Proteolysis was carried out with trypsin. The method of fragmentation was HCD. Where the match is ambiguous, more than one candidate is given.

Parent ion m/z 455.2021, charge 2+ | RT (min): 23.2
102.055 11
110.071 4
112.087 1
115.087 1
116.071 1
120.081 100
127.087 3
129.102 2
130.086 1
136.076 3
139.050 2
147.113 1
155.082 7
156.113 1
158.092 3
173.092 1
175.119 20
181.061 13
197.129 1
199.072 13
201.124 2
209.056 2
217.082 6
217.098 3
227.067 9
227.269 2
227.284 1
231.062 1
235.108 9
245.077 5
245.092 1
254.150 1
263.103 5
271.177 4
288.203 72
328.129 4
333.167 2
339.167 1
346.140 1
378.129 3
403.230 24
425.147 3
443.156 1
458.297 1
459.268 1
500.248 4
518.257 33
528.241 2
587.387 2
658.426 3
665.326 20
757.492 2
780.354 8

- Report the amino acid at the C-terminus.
  R = arginine.

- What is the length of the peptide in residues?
  It contains 7 residues.

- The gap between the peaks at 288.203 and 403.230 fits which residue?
  Peak-to-peak difference 115.027; matches aspartate (D), residue mass 115.027.

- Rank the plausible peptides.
  1. EDFDDLR | 99%

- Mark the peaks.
  175.119  y(1)
288.203  y(2)
403.230  y(3)
518.257  y(4)
665.326  y(5)
333.167  y(5)²⁺
780.354  y(6)
245.077  b(2)
158.092  y(1)-NH3
271.177  y(2)-NH3
500.248  y(4)-H2O
227.067  b(2)-H2O
102.055  a(1)
217.082  a(2)
231.062  DD internal
235.108  DF-CO internal
263.103  DF internal
378.129  DFD internal
112.087  imm(R-NH3)
120.081  imm(F)

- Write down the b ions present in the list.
  b2.

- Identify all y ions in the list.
  y1, y2, y3, y4, y5 and y6.

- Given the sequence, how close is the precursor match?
  m/z (calc) = 455.2011; error = +2.3 ppm.